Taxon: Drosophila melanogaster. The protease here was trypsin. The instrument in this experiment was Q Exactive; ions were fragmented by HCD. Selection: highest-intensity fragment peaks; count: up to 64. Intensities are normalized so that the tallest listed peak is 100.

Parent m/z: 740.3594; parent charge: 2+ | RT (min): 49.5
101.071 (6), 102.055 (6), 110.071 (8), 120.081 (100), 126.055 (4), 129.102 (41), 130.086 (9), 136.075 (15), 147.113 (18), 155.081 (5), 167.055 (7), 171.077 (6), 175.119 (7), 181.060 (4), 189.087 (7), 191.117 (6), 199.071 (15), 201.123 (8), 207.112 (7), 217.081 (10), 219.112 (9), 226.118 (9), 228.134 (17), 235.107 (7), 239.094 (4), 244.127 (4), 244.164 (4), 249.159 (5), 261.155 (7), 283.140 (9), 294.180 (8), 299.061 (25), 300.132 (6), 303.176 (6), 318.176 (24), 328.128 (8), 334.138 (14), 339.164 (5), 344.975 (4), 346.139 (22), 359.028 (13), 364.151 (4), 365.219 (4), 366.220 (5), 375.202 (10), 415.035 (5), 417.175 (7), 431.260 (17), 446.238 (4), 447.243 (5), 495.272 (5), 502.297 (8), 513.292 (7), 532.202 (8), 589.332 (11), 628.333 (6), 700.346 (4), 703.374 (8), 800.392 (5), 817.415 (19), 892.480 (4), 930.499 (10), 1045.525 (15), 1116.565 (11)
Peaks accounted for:
- a1, 102.055
- immonium F, 120.081
- y1-H2O, 129.102
- y1-NH3, 130.086
- y1, 147.113
- a2, 189.087
- internal FA-CO, 191.117
- b2-H2O, 199.071
- internal SF-CO, 207.112
- b2, 217.081
- internal FA, 219.112
- internal LN, 228.134
- internal SF, 235.107
- y2-NH3, 244.127
- y2, 261.155
- y3, 318.176
- internal FAD, 334.138
- b3-H2O, 346.139
- b3, 364.151
- b4-H2O, 417.175
- y4, 431.260
- y5, 502.297
- b5-H2O, 532.202
- y6, 589.332
- y7, 703.374
- y8-NH3, 800.392
- y8, 817.415
- y9, 930.499
- y10, 1045.525
- y11, 1116.565
Peptide: ESFADLNNSALGNK
Estimated probability: 0.99
Molecular formula: C62H98N18O24; Monoisotopic mass: 1478.7001 Da; Bond coverage: 12 of 13; Protein's organism: Drosophila melanogaster; Measured neutral mass: 1478.704 Da; Residues whose order the peaks leave open: E1-S2